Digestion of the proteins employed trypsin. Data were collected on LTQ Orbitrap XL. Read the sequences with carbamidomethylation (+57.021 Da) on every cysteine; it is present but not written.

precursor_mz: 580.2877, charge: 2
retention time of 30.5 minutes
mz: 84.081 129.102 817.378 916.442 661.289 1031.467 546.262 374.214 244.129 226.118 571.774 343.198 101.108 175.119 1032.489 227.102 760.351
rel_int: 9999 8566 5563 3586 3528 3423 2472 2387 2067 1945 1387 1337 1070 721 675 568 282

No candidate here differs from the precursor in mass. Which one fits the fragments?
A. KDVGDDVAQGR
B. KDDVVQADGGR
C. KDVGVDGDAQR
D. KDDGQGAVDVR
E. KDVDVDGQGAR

Answer: C
The number of matched b and y ions is 7 for A, 4 for B, 10 for C, 4 for D and 6 for E.

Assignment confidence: 0.99
Interpreted peaks: {"imm. K-NH3": 84.081, "a(1)": 101.108, "y(1)": 175.119, "b(2)-H2O": 226.118, "b(2)-NH3": 227.102, "b(2)": 244.129, "b(3)": 343.198, "y(3)": 374.214, "y(5)": 546.262, "precursor-NH3^2": 571.774, "y(6)": 661.289, "y(7)": 760.351, "y(8)": 817.378, "y(9)": 916.442, "y(10)": 1031.467}